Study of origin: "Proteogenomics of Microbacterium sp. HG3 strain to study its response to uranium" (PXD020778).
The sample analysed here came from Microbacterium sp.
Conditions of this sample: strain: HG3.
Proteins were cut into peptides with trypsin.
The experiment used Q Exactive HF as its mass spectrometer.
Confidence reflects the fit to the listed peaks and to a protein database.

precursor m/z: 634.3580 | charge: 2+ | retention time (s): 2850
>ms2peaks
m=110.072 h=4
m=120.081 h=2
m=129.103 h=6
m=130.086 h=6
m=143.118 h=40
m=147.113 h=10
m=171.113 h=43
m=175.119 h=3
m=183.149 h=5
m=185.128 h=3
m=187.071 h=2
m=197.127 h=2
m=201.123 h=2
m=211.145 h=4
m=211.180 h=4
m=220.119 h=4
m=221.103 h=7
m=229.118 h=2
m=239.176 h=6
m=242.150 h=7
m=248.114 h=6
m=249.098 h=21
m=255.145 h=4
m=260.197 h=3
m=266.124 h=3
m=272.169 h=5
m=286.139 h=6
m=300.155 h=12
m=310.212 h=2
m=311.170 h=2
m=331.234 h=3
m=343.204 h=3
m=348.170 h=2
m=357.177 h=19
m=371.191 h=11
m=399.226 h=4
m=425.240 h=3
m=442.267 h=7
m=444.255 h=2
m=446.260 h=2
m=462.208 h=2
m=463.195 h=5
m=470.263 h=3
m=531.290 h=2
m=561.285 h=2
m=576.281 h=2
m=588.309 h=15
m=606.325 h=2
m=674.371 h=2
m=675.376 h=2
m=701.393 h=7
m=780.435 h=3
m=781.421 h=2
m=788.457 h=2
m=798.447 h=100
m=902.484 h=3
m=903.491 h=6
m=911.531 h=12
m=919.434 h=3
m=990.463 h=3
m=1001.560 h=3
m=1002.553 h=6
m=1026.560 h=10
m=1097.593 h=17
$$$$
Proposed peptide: AVADLPLGSTAPR
P(correct): 90%
Elemental formula: C55H94N16O18; Precursor mass error: +6.5 ppm; Matched intensity: 68%; Backbone bonds with an ion: 10 of 12; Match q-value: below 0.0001; Measured neutral mass: 1266.701 Da
Fragment matches: y8 798.447, b2 171.113, a2 143.118, b4 357.177, y11 1097.593, y6 588.309, y9 911.531, internal ADL 300.155, y10 1026.560, a5 442.267, y7 701.393, b3 242.150, internal VAD 286.139, y2 272.169, internal LP-CO 183.149, internal LP 211.145, internal VADL 399.226, y2-NH3 255.145, b5 470.263, y1 175.119, y8-H2O 780.435, y5 531.290, internal DL-CO 201.123, internal DL 229.118, internal AD 187.071, y4 444.255, y8-NH3 781.421
Probable second peptide in the scan: QHVDLIDDALK, charge 2, m/z 633.84; its peaks: y1 147.113, y2 260.197, b2 266.124, y3 331.234, y4 446.260, y5 561.285, y6 674.371, y8 902.484